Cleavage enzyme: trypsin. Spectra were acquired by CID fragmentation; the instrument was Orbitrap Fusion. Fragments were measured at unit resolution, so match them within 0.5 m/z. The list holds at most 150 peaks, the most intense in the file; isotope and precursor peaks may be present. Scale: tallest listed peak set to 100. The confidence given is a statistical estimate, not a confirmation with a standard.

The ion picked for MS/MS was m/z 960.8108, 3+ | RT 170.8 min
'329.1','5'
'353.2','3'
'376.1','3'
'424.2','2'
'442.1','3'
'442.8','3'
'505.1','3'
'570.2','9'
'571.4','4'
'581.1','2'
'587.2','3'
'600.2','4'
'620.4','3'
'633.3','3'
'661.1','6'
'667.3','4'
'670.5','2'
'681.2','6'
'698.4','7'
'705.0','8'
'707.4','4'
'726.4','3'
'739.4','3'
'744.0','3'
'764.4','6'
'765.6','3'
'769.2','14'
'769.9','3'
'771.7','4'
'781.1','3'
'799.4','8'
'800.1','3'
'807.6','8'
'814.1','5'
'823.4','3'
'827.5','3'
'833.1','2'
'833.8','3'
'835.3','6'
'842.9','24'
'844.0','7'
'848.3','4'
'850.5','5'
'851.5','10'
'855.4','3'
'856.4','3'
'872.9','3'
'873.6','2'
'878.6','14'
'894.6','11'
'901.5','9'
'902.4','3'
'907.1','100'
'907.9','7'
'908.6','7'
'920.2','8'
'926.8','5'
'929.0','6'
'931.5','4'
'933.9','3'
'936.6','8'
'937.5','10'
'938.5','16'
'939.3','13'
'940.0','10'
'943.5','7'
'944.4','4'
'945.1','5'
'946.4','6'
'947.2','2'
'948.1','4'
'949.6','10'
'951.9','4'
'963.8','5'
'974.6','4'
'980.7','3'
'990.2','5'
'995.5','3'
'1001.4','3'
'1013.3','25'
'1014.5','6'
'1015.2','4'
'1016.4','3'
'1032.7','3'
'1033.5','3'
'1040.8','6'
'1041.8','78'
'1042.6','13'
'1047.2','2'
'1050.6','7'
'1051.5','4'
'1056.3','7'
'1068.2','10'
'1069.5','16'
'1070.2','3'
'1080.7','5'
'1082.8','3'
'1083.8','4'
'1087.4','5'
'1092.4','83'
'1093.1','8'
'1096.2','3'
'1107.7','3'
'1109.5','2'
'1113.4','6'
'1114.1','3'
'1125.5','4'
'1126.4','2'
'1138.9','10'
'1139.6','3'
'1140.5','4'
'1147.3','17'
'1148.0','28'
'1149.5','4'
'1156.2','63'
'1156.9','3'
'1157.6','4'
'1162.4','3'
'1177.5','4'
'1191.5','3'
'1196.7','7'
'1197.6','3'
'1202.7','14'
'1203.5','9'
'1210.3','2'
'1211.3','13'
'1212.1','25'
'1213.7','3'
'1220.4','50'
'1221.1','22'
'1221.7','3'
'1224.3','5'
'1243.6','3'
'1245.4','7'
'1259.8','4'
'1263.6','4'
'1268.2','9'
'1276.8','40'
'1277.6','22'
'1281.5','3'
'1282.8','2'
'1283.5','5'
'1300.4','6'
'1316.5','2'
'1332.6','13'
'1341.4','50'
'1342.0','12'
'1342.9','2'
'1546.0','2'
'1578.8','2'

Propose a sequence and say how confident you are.
AQELQQTGVLGAFESSFWHMQEK(+229.16)
Match confidence: very high, 99%

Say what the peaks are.
329.1 b3, 570.2 b5, 633.3 y3, 698.4 b6, 764.4 y4, 765.6 y4 isotope, 799.4 b7, 842.9 y11 2+, 851.5 y20 3+, 856.4 b8, 878.6 y12 2+, 894.6 y21 3+, 901.5 y5, 902.4 y5 isotope, 907.1 y13 2+, 937.5 b9-H2O or y22 3+, 938.5 b9-NH3, 1013.3 y15 2+, 1041.8 y16 2+, 1069.5 y6-H2O, 1092.4 y17 2+, 1125.5 b11, 1126.4 b11 isotope, 1147.3 y18-H2O 2+, 1156.2 y18 2+, 1196.7 b12, 1197.6 b12 isotope, 1211.3 y19-H2O 2+, 1220.4 y19 2+, 1276.8 y20 2+, 1341.4 y21 2+